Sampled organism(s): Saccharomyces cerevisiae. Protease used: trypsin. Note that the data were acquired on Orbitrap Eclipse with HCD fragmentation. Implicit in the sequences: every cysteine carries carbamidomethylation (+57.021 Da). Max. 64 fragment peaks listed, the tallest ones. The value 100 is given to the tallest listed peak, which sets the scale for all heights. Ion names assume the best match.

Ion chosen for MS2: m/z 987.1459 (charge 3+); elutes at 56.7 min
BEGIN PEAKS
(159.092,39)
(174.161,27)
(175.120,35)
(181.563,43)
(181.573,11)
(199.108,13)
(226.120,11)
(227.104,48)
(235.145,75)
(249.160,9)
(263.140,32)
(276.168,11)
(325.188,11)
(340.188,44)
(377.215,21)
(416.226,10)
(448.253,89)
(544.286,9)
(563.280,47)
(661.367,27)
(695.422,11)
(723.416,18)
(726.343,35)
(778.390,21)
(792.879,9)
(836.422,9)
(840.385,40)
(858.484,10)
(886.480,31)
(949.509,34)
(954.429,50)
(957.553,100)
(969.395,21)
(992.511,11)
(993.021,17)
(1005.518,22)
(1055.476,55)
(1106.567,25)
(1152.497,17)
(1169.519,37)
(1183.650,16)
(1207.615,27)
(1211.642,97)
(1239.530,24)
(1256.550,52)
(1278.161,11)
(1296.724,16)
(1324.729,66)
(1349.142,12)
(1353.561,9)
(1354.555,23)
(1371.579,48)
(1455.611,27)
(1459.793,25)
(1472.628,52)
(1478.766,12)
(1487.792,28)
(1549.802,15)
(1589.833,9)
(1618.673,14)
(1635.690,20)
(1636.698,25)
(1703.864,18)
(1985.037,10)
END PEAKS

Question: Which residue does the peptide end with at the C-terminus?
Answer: The residue is arginine (R).

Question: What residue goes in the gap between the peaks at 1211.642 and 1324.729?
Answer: The two peaks differ by 113.087; this matches leucine or isoleucine (L/I), residue mass 113.084.

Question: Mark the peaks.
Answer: 175.12 is y1 | 276.17 is y2 | 377.22 is y3 | 448.25 is y4 | 563.28 is y5 | 726.34 is y6 | 840.39 is y7 | 954.43 is y8 | 1055.48 is y9 | 1169.52 is y10 | 1256.55 is y11 | 1371.58 is y12 | 1472.63 is y13 | 1635.69 is y14 | 1349.14 is y23^2 | 263.14 is b2 | 661.37 is b5 | 886.48 is b7 | 1211.64 is b10 | 1324.73 is b11 | 1487.79 is b12 | 1703.86 is b14 | 1152.50 is y10-NH3 | 1239.53 is y11-NH3 | 1353.56 is y12-H2O | 1354.56 is y12-NH3 | 1455.61 is y13-NH3 | 1618.67 is y14-NH3 | 235.15 is a2 | 858.48 is a7 | 1183.65 is a10 | 1459.79 is a12 | 199.11 is internal PE-CO | 226.12 is internal PQ | 227.10 is internal PE | 325.19 is internal PQV | 340.19 is internal PEL | 1636.70 is y14 M+1

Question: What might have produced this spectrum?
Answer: YVLERPQVPELYTDSNTNNYDATTR
Estimated confidence: 0.99